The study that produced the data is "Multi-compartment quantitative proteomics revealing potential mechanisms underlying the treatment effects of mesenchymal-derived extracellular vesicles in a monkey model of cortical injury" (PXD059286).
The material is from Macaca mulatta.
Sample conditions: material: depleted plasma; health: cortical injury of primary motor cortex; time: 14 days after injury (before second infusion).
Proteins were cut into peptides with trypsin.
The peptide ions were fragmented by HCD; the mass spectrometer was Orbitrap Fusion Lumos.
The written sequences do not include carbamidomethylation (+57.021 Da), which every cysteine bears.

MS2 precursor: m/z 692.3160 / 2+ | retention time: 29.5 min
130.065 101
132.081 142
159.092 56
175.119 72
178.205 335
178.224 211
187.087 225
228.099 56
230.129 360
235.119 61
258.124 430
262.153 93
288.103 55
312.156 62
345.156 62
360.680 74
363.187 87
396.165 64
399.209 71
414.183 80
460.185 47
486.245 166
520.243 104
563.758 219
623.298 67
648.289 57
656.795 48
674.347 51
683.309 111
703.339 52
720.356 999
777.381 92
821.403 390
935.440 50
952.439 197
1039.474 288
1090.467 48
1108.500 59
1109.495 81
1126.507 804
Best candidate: AWSSMTPHSHSR (high)
PTMs: none; Calculated monoisotopic mass: 1382.6150 Da; Backbone bonds with an ion: 11 of 11; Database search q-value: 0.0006; Neutral mass: 1382.617 Da; Residues whose order the peaks leave open: none
Peak annotations: immonium W 159.092, y1 175.119, a2 230.129, PH internal 235.119, b2 258.124, y2 262.153, b3 345.156, y6++ 360.680, y3 399.209, b4-H2O 414.183, y4 486.245, y9++ 520.243, y10++ 563.758, y5 623.298, y11-NH3++ 648.289, y11++ 656.795, precursor-H2O++ 683.309, y6 720.356, y7 821.403, y8 952.439, y9 1039.474, y10-H2O 1108.500, y10-NH3 1109.495, y10 1126.507